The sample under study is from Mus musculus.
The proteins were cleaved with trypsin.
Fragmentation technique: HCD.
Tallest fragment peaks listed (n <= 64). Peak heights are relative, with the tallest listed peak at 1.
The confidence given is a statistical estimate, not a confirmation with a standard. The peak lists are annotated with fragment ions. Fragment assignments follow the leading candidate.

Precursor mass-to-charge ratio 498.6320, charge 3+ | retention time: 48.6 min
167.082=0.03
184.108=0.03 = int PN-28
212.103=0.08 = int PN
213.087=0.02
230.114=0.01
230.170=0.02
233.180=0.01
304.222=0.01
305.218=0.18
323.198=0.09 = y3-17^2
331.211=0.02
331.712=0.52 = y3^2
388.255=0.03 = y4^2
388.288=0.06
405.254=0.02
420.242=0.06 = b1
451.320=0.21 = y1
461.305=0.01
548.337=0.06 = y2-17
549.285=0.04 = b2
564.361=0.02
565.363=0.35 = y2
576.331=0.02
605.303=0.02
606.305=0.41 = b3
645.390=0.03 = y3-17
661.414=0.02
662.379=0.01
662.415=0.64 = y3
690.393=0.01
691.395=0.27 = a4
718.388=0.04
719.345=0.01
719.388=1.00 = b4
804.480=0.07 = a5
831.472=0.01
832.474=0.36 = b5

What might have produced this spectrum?
[TMTpro]-DEGLLPNK[TMTpro]
Est. probability: 0.99

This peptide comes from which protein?
Leucine carboxyl methyltransferase 1 (Lcmt1, A2RTH5), residues 108 to 115.

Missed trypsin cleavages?
None.